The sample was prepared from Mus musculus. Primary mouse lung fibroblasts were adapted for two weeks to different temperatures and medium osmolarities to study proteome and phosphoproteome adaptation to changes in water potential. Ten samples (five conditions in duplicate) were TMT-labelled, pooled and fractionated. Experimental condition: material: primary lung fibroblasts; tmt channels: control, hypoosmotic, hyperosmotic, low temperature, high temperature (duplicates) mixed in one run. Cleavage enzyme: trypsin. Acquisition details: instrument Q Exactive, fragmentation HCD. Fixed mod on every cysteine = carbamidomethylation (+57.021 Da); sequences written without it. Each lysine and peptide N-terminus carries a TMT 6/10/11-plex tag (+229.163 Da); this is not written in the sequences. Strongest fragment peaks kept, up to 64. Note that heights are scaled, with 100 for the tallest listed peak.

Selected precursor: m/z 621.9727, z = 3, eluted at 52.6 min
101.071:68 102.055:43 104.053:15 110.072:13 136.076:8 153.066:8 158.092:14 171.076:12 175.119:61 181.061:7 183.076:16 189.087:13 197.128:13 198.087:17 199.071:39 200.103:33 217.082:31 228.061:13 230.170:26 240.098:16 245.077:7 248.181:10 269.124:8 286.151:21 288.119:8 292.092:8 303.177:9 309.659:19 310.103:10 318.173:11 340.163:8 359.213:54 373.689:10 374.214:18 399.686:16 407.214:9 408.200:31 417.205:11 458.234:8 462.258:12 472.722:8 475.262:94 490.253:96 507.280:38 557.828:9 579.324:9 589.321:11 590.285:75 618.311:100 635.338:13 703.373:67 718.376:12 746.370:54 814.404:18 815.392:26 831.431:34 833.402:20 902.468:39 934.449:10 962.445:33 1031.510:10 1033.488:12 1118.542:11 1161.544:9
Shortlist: {"EMQQSEAQIDTAQR": "99%"}
Precursor error: -1.7 ppm
Bond coverage: 13 of 13
Organism: Mus musculus
Measured neutral mass: 1862.896 Da
Stretches of unproven order: none
Labelled peaks: 101.071 is imm Q, 102.055 is imm E, 104.053 is imm M, 158.092 is y_1-NH3, 175.119 is y_1, 189.087 is int. SE-CO, 199.071 is int. SE-H2O, 200.103 is int. AQ, 217.082 is int. SE, 230.170 is tag ion, 286.151 is y_2-NH3, 288.119 is int. SEA, 303.177 is y_2, 359.213 is b_1, 374.214 is y_3, 407.214 is y_7-H2O²⁺, 458.234 is y_4-NH3, 462.258 is a_2, 475.262 is y_4, 490.253 is b_2, 590.285 is y_5, 618.311 is b_3, 703.373 is y_6, 718.376 is a_4, 746.370 is b_4, 814.404 is y_7-NH3, 815.392 is b_5-H2O, 831.431 is y_7, 833.402 is b_5, 902.468 is y_8, 934.449 is a_6, 962.445 is b_6, 1031.510 is y_9, 1033.488 is b_7, 1118.542 is y_10, 1161.544 is b_8